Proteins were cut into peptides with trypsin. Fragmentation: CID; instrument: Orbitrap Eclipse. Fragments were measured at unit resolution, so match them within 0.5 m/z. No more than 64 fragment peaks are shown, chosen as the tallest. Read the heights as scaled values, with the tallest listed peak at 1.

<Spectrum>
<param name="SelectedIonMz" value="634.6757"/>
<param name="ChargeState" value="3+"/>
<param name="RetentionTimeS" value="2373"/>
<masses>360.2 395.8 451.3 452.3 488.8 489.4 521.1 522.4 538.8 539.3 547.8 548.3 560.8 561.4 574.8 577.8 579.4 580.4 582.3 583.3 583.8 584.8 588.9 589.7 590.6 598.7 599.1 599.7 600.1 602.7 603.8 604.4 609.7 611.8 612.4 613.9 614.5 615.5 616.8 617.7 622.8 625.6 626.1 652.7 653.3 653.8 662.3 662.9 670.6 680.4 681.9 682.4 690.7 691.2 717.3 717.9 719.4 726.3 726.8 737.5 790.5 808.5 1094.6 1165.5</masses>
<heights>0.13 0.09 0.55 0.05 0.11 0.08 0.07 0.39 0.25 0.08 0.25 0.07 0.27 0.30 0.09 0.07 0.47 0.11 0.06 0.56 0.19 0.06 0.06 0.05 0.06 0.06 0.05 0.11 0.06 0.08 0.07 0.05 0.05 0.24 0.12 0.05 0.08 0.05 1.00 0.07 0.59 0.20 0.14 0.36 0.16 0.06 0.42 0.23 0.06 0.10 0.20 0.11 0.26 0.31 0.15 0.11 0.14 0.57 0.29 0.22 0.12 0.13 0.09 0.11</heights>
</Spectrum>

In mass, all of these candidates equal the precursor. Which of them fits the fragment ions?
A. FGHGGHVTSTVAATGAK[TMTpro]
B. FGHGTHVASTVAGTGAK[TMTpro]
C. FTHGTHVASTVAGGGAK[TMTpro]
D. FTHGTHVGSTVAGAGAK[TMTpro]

Option B. In terms of matched b and y ions, the counts are 8 for A, 16 for B, 8 for C and 10 for D.

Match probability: 0.99
Labelled peaks: 451.3 y(1); 452.3 y(1) isotope; 489.4 b(10)-H2O++; 522.4 y(2); 538.8 b(11)-H2O++; 547.8 b(11)++; 561.4 y(3)-H2O; 579.4 y(3); 580.4 y(3) isotope; 583.3 b(12)++; 611.8 b(13)++; 653.3 b(14)-H2O++; 662.3 b(14)++; 680.4 y(4); 681.9 b(15)-H2O++; 691.2 b(15)++; 726.3 b(16)++; 737.5 y(5); 790.5 y(6)-H2O; 808.5 y(6); 1094.6 b(11); 1165.5 b(12)